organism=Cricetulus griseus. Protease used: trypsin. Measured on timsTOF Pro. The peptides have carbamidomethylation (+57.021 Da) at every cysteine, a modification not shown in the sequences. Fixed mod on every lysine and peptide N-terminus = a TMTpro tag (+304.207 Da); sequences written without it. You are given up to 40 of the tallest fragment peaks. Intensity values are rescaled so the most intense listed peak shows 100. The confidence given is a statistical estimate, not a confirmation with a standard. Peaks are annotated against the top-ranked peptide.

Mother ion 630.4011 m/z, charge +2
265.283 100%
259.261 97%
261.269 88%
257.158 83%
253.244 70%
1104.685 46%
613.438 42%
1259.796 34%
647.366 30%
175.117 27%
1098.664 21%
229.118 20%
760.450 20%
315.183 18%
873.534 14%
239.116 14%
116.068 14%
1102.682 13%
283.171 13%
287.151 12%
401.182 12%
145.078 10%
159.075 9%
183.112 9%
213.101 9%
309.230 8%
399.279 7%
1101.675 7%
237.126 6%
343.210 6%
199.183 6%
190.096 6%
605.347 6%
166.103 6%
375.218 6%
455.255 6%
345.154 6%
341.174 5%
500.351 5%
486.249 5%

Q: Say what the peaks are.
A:
| m/z | ion |
|---|---|
| 175.117 | y1+ +R |
| 500.351 | y4+ +LIV |
| 613.438 | y5+ +I |
| 647.366 | b3+ +NID |
| 760.450 | b4+ +I |
| 873.534 | b5+ +L |
| 257.158 | y2-NH3+ |
| 1259.796 | precursor+ |

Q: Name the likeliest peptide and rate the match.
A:
- NIDILIVR (prob. 0.99)

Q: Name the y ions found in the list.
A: y1, y4 and y5.